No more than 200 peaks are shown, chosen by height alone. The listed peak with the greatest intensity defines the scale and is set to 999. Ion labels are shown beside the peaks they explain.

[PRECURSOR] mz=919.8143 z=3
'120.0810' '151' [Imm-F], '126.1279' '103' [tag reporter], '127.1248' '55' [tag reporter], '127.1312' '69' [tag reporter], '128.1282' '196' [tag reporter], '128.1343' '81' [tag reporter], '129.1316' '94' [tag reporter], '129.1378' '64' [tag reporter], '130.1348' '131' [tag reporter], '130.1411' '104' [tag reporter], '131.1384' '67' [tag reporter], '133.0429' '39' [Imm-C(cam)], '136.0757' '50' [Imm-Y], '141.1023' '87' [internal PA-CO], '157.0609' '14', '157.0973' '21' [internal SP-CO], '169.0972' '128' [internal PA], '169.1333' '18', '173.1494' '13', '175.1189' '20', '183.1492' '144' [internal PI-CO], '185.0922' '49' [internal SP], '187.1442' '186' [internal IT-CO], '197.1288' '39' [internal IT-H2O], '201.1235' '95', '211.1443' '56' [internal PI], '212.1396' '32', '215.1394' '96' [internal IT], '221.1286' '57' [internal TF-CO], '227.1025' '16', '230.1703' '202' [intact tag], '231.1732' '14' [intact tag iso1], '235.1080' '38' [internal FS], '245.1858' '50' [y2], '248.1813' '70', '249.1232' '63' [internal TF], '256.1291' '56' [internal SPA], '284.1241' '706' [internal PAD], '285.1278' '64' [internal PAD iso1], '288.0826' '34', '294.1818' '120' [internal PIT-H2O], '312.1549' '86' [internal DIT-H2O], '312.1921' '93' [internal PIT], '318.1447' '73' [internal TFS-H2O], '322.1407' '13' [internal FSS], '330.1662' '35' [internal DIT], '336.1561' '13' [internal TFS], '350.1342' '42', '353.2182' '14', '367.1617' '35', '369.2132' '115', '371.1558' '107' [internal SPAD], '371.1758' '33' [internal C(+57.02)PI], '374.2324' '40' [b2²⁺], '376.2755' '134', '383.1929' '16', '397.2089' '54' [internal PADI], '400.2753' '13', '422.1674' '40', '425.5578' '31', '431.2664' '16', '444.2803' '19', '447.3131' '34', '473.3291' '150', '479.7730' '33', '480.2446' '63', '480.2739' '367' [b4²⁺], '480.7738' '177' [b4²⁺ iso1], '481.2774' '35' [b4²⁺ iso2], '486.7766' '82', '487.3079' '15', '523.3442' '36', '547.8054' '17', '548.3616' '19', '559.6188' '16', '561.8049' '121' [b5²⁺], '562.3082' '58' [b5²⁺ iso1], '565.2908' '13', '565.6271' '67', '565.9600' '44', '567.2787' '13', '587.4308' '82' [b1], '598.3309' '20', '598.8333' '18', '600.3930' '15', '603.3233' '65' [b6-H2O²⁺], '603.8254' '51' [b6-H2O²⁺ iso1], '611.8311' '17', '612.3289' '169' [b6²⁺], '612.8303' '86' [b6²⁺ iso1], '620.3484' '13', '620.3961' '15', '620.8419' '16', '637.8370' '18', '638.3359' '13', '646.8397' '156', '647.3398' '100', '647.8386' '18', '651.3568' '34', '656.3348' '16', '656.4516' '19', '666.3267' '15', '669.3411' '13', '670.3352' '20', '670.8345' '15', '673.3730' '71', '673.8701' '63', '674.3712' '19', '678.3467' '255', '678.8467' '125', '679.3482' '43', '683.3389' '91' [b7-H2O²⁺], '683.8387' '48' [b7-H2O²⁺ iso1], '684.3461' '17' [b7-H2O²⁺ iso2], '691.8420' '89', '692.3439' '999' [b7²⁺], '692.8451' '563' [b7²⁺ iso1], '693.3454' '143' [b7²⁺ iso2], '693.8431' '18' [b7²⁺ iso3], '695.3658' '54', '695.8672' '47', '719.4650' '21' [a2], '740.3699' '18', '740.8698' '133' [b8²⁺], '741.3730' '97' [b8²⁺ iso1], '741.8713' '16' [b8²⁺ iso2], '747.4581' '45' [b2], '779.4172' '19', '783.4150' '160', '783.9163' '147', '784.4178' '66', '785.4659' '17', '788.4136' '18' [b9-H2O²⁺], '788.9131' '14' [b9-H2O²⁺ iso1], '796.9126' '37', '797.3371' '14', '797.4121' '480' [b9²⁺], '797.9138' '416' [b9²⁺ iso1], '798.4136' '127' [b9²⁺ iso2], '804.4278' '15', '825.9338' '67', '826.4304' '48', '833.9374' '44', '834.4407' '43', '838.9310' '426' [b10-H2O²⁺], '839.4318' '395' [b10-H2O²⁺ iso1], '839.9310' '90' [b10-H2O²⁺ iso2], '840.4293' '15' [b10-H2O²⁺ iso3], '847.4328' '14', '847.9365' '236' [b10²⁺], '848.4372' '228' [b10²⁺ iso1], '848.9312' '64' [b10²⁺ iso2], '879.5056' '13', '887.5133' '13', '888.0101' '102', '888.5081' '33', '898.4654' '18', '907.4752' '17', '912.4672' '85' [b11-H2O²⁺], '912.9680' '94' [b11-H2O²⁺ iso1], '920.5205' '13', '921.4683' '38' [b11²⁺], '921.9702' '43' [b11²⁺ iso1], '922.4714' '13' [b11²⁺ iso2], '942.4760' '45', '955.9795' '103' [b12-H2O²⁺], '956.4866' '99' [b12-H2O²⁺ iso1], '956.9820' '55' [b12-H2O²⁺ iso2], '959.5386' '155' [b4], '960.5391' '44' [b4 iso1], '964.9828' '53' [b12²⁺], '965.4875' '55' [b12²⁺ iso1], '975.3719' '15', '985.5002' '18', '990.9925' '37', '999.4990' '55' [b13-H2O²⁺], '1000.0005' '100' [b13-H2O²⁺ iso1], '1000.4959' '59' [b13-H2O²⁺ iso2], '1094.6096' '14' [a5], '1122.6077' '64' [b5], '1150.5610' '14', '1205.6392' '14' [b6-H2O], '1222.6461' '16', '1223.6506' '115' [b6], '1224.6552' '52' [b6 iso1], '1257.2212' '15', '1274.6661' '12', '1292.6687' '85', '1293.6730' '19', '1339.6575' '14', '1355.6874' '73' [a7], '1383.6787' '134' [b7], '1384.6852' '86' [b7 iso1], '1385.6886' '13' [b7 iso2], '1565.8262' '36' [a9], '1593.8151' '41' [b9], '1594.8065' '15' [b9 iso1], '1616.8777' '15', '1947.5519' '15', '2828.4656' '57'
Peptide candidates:
  (+229.16)-K(+229.16)C(+57.02)PDYTC(+57.02)PITFSSPADITIL (confidence 99%)
Elemental formula: C118[13C]8H199N25[15N]2O37S2
Share of listed intensity explained: 74%
Bonds covered: 12 of 19
Protein match: Collagen alpha-1(VI) chain (COL6A1, P12109)
Cleavage: one end was not made by the enzyme

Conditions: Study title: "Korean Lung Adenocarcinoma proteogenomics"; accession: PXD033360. Species: Homo sapiens. Conditions of this sample: material: lung tissue; clinical group: never-smoker lung adenocarcinoma without EGFR or ALK alteration; extract: tryptic peptides, high-pH reversed-phase fraction, global proteome; fraction: 6. Protease: trypsin. Acquisition: HCD on Q Exactive.